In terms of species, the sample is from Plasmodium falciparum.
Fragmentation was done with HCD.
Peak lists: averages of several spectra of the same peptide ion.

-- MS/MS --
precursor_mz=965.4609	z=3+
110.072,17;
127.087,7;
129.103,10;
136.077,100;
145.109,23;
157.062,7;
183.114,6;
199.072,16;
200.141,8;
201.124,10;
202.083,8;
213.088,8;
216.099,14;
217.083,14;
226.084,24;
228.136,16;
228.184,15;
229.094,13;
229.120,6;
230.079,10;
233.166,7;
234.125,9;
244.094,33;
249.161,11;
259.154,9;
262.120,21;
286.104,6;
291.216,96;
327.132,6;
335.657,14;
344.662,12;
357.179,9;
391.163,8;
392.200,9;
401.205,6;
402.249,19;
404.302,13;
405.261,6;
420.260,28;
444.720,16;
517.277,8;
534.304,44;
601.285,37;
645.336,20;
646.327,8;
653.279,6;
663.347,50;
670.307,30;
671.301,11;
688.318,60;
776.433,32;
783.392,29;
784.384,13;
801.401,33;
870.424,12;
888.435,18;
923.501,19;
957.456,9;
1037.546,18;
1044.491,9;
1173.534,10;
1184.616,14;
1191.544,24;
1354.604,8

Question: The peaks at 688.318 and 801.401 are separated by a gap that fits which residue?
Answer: The gap amounts to 113.083; the matching residue is leucine or isoleucine (L/I) at residue mass 113.084.

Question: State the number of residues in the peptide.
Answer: 22 amino acid residues.

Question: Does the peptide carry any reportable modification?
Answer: Yes, it bears an iTRAQ 4-plex tag on the N-terminus and an iTRAQ 4-plex tag on K22.

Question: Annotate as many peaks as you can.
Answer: {"y1 +K[iTRAQ4plex]": 291.216, "y2 +E": 420.260, "y3 +N": 534.304, "y4 +E": 663.347, "y5 +I": 776.433, "y6 +F": 923.501, "y7 +N": 1037.546, "y8 +F": 1184.616, "b1 +[iTRAQ4plex]-N": 259.154, "b4 +NNN": 601.285, "b5 +S": 688.318, "b6 +I": 801.401, "b7 +S": 888.435, "b10 +SSE": 1191.544, "b11 +Y": 1354.604, "y2-H2O": 402.249, "y3-NH3": 517.277, "y4-H2O": 645.336, "y4-NH3": 646.327, "b5-H2O": 670.307, "b6-H2O": 783.392, "b6-NH3": 784.384, "b7-H2O": 870.424, "b8-H2O": 957.456, "b9-H2O": 1044.491, "b10-H2O": 1173.534, "SI-H2O internal": 183.114, "SE-H2O internal": 199.072, "LN-CO internal": 200.141, "SI internal": 201.124, "NS internal": 202.083, "NE-CO internal": 216.099, "SE internal": 217.083, "NE-H2O internal": 226.084, "LN internal": 228.136, "NN internal": 229.094, "FN-CO internal": 234.125, "NE internal": 244.094, "FN internal": 262.120, "LNE internal": 357.179, "NEF internal": 391.163, "immonium Y": 136.077, "cleaved tag": 145.109, "b5-H2O+i": 671.301}

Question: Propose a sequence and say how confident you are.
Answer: [iTRAQ4plex]-NNNNSISSSEYLNEFNFIENEK[iTRAQ4plex]
Match confidence: 99%

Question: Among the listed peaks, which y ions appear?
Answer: y1, y2, y3, y4, y5, y6, y7 and y8.

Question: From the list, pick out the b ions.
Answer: b1, b4, b5, b6, b7, b10 and b11.

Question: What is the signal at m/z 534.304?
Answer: Identity of m/z 534.304: y3 - the last 3 residues (NEK), charge 1+.